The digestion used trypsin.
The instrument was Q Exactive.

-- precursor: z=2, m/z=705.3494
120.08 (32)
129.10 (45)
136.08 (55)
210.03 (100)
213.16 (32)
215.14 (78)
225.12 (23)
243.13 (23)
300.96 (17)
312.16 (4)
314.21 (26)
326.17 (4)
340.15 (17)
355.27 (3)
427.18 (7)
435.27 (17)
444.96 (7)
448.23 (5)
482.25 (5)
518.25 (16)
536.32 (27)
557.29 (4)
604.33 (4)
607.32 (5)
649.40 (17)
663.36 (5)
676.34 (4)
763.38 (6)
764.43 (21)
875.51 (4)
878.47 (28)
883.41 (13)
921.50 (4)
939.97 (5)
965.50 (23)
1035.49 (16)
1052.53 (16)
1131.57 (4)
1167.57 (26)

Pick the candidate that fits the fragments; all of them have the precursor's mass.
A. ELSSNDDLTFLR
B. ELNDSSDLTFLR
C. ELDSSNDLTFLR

C; ELDSSNDLTFLR.

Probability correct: 0.99
Peaks accounted for:
- 435.27: y3+ +FLR
- 536.32: y4+ +T
- 649.40: y5+ +L
- 764.43: y6+ +D
- 878.47: y7+ +N
- 965.50: y8+ +S
- 1052.53: y9+ +S
- 1167.57: y10+ +D
- 243.13: b2+ +EL
- 518.25: y9-NH3++
- 225.12: b2-H2O+
- 340.15: b3-H2O+
- 427.18: b4-H2O+
- 215.14: a2+
- 120.08: Imm-F